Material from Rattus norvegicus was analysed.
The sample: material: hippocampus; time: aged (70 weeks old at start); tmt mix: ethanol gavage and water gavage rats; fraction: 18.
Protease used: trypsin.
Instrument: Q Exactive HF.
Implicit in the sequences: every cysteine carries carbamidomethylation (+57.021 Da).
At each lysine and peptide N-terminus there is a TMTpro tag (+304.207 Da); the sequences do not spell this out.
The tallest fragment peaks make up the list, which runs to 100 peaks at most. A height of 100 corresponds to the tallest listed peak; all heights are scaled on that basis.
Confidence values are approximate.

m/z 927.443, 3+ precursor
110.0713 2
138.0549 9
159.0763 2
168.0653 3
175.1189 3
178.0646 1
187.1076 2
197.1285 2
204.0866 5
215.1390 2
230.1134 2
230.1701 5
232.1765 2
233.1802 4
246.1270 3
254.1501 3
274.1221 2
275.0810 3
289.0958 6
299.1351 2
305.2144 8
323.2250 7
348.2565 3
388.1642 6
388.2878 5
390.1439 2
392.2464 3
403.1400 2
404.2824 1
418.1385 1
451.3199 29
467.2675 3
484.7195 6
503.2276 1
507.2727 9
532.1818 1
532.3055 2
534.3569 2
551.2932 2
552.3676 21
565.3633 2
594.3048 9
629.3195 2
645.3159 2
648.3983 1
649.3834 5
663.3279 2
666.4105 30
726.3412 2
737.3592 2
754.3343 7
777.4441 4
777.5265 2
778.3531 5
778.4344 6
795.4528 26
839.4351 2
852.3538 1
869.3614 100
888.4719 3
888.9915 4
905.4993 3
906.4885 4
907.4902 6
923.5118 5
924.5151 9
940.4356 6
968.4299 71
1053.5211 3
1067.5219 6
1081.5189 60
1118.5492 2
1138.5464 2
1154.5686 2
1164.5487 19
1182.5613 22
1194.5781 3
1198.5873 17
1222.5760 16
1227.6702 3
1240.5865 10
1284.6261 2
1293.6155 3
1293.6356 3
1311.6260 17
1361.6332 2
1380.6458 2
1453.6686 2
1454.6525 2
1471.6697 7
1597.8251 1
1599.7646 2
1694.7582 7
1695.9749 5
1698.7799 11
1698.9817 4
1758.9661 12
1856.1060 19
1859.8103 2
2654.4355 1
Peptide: SDSCDVLTGACLNCQENTK
ID confidence: very high
Mods: only the fixed ones
Formula: C99[13C]14H188N28[15N]4O42S3
Monoisotopic mass: 2779.3072 Da
Protein's organism: Rattus norvegicus
Order not fixed by the main ion series: G9-C14
Annotated peaks: 451.32 -> y1 | 552.37 -> y2 | 666.41 -> y3 | 795.45 -> y4 | 923.51 -> y5 | 392.25 -> b1 | 507.27 -> b2 | 594.30 -> b3 | 754.33 -> b4 | 869.36 -> b5 | 968.43 -> b6 | 1081.52 -> b7 | 1182.56 -> b8 | 534.36 -> y2-H2O | 648.40 -> y3-H2O | 649.38 -> y3-NH3 | 777.44 -> y4-H2O | 905.50 -> y5-H2O | 906.49 -> y5-NH3 | 1293.64 -> y8-NH3 | 1453.67 -> y9-NH3 | 1164.55 -> b8-H2O | 726.34 -> a4 | 940.44 -> a6 | 1053.52 -> a7 | 1154.57 -> a8 | 159.08 -> internal TG | 197.13 -> internal LT-H2O | 215.14 -> internal LT | 230.11 -> internal TGA | 246.13 -> internal CL-CO | 274.12 -> internal CL | 275.08 -> internal NC | 289.10 -> internal CQ | 388.16 -> internal CLN | 390.14 -> internal TGAC | 403.14 -> internal NCQ | 418.14 -> internal CQE | 532.18 -> internal NCQE | 305.21 -> cleaved tag